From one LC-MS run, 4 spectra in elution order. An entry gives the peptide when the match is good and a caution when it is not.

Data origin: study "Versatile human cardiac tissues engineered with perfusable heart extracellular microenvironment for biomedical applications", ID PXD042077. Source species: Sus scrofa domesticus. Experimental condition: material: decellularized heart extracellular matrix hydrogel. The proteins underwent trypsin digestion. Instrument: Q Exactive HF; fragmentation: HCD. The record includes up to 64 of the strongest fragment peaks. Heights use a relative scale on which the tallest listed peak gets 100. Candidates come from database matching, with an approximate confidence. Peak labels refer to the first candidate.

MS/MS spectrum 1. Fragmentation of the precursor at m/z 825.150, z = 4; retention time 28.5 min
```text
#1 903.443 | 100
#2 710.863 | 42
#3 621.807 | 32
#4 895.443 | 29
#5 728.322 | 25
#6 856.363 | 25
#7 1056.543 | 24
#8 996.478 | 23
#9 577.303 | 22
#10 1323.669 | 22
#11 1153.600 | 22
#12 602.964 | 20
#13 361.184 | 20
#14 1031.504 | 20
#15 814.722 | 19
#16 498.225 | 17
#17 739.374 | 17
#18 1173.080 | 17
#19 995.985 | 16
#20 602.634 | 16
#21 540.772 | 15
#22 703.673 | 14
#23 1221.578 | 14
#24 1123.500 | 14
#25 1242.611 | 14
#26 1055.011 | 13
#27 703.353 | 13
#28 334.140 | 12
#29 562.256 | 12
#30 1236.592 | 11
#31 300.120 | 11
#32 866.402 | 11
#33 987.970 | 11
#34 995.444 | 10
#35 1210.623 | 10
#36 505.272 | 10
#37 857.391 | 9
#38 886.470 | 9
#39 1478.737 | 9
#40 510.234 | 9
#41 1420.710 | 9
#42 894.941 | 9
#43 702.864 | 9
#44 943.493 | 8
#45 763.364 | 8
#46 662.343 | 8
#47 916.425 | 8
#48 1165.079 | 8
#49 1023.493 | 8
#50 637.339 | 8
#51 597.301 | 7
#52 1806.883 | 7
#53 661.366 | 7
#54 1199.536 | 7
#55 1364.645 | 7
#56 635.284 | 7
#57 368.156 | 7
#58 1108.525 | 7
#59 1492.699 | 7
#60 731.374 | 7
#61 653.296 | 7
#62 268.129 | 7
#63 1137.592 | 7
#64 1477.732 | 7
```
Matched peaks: no ion series assigned
Sequences that fit: unidentified

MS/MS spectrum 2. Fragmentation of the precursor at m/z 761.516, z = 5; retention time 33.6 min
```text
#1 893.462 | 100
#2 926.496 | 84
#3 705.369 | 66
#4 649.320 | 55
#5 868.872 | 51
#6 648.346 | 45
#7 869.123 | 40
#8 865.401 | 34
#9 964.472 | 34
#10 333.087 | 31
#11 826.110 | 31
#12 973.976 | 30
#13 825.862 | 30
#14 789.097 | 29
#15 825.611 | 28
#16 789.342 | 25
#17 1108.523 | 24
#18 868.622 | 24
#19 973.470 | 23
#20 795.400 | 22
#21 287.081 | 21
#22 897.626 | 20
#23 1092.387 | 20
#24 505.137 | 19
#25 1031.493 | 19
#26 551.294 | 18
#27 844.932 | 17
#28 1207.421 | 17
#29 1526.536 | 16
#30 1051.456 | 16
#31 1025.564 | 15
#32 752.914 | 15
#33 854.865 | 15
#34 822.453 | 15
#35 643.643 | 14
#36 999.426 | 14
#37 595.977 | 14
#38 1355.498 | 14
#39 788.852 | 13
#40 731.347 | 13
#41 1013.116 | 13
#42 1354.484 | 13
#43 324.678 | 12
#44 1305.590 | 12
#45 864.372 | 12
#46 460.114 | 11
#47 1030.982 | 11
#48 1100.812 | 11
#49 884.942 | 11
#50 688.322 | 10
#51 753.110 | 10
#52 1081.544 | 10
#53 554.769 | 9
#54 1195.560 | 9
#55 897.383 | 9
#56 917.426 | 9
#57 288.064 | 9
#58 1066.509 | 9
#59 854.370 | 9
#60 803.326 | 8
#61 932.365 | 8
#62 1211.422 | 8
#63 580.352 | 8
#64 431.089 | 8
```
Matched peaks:
* 551.294 = y4+
* 648.346 = y5+ +P
* 324.678 = y5++
* 705.369 = y6+ +G
* 865.401 = y7+ +C[Carbamidomethyl]
* 964.472 = y8+ +V
* 1305.590 = y11+ +PED
* 731.347 = y12++ +R
* 795.400 = y13++ +K
* 844.932 = y14++ +V
* 893.462 = y15++ +P
* 595.977 = y15+++
* 973.470 = y16++ +C[Carbamidomethyl]
* 649.320 = y16+++
* 1030.982 = y17++ +D
* 1066.509 = y18++ +A
* 1013.116 = y25+++
* 1051.456 = y26+++ +D
* 333.087 = b2+ +[Carbamidomethyl]-C[Carbamidomethyl]D
* 505.137 = b4+ +GD
* 884.942 = y15-NH3++
* 973.976 = y16++ 13C
Sequences that fit: {"[Carbamidomethyl]-C[Carbamidomethyl]DGDFDC[Carbamidomethyl]EDRTDEADC[Carbamidomethyl]PVKRPEDVC[Carbamidomethyl]GPTQFR": "70%", "something else": "30%"}

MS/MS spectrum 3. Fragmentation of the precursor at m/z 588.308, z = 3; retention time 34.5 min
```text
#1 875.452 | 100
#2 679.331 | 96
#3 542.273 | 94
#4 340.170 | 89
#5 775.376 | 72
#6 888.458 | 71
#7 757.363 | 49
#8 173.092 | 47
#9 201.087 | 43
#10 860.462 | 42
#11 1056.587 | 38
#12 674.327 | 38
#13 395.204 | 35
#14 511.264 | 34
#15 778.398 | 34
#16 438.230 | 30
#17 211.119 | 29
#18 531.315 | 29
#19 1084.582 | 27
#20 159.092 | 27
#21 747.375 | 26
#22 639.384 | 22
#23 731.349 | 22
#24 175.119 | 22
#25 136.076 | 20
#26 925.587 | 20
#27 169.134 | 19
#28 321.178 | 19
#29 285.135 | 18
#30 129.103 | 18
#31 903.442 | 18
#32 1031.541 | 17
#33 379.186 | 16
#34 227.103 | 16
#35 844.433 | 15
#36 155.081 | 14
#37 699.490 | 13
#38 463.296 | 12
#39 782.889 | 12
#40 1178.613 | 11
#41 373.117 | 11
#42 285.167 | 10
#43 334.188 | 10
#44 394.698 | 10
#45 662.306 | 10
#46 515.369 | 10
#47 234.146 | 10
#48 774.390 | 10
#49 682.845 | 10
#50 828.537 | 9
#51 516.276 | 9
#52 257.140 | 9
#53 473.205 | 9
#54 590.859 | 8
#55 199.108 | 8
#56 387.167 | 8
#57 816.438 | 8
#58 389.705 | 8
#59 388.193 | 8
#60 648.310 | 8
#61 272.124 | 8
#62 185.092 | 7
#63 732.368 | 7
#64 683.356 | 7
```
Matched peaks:
* 175.119 = y1+ +R
* 395.204 = y3+ +YG
* 542.273 = y4+ +F
* 679.331 = y5+ +H
* 340.170 = y5++
* 778.398 = y6+ +V
* 389.705 = y6++
* 875.452 = y7+ +P
* 438.230 = y7++
* 285.167 = b2+ +[Carbamidomethyl]-AR
* 511.264 = b4+ +PE
* 674.327 = b5+ +Y
* 775.376 = b6+ +T
* 388.193 = b6++
* 888.458 = b7+ +L
* 1084.582 = b9+ +PV
* 662.306 = y5-NH3+
* 757.363 = b6-H2O+
* 379.186 = b6-H2O++
* 747.375 = a6+
* 860.462 = a7+
* 1056.587 = a9+
* 199.108 = PE-CO internal
* 227.103 = PE internal
* 257.140 = HF-CO internal
* 285.135 = HF internal
* 334.188 = PVH internal
* 136.076 = Y immonium
Sequences that fit: {"[Carbamidomethyl]-ARPEYTLPVHFYGR": "60%", "something else": "40%"}

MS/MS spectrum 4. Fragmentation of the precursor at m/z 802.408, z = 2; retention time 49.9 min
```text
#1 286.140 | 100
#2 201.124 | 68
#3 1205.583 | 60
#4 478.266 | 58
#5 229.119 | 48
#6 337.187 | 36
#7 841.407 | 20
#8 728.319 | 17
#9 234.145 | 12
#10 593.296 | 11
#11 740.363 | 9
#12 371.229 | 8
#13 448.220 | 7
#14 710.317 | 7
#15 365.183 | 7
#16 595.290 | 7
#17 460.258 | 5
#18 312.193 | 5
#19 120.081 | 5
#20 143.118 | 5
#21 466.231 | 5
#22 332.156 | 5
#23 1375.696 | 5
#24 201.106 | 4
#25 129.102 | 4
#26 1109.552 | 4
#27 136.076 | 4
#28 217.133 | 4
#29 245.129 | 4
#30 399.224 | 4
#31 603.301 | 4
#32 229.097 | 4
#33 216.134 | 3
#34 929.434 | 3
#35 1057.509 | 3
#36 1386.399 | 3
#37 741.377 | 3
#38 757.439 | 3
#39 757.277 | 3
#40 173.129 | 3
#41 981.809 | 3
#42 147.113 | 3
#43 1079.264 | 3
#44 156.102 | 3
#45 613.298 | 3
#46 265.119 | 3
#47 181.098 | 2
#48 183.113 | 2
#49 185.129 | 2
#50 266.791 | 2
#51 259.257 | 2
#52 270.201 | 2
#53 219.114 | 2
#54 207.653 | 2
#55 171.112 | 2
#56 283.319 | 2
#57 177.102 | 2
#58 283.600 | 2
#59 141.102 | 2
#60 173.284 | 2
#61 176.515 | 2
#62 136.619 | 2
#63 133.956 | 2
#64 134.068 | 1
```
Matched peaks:
* 147.113 = y1+ +K
* 234.145 = y2+ +S
* 478.266 = y4+ +PF
* 740.363 = y6+ +FD
* 841.407 = y7+ +T
* 1205.583 = y11+
* 603.301 = y11++
* 1375.696 = y13+ +GL
* 229.119 = b2+ +DI
* 286.140 = b3+ +G
* 399.224 = b4+ +L
* 593.296 = b6+ +PN[Ammonia-loss]
* 129.102 = y1-H2O+
* 216.134 = y2-H2O+
* 460.258 = y4-H2O+
* 201.124 = a2+
* 371.229 = a4+
* 143.118 = IG-CO internal
* 171.112 = IG internal
* 217.133 = PF-CO internal
* 245.129 = PF internal
* 365.183 = GLPN[Ammonia-loss] internal
* 466.231 = PN[Ammonia-loss]GLT internal
* 613.298 = PN[Ammonia-loss]GLTF internal
* 120.081 = F immonium
Sequences that fit: {"DIGLPN[Ammonia-loss]GLTFDPFSK": "70%", "something else": "30%"}